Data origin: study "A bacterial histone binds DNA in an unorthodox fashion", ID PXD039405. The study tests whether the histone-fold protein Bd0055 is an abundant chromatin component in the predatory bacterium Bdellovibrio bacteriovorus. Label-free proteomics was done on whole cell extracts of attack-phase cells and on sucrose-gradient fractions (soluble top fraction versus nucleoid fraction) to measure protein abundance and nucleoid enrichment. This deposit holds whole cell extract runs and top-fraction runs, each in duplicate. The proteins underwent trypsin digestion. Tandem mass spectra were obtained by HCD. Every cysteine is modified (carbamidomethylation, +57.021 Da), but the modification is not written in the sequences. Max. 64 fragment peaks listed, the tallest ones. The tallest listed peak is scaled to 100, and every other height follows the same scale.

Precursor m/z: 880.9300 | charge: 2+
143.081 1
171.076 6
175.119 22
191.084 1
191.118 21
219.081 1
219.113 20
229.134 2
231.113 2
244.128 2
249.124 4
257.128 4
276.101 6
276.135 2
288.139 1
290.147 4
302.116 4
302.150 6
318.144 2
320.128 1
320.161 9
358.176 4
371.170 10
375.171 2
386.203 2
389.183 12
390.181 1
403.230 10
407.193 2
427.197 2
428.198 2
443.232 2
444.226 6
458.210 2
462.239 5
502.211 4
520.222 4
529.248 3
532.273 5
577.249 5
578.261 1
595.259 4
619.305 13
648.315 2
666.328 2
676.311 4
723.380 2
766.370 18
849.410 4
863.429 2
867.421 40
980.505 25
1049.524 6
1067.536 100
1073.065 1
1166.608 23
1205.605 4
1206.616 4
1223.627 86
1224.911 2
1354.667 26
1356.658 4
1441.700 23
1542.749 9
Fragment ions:
m/z 175.119: y1
m/z 191.084: int. SM-CO
m/z 191.118: a2
m/z 219.081: int. SM
m/z 219.113: b2
m/z 231.113: int. FT-H2O
m/z 244.128: int. GVS
m/z 249.124: int. FT
m/z 276.101: int. SMG
m/z 288.139: int. MGV
m/z 290.147: y2
m/z 302.116: int. TSM-H2O
m/z 302.150: b3-H2O
m/z 320.128: int. TSM
m/z 320.161: b3
m/z 375.171: int. SMGV
m/z 386.203: y3-NH3
m/z 389.183: b4-H2O
m/z 403.230: y3
m/z 407.193: b4
m/z 520.222: b5-H2O
m/z 532.273: y4
m/z 577.249: b6-H2O
m/z 595.259: b6
m/z 619.305: y5
m/z 676.311: b7-H2O
m/z 766.370: y6
m/z 849.410: y7-H2O
m/z 867.421: y7
m/z 980.505: y8
m/z 1049.524: y9-H2O
m/z 1067.536: y9
m/z 1166.608: y10
m/z 1223.627: y11
m/z 1354.667: y12
m/z 1441.700: y13
m/z 1542.749: y14
Putative peptide: AFTSMGVSLTFSELDR
Confidence in the match: very strong, 99%
Modified residues: none; Chemical formula: C77H121N19O26S; Precursor mass error: +0.2 ppm; Explained intensity: 87%; Backbone bonds with an ion: 14 of 15; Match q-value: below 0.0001; Order taken from the database: A1-F2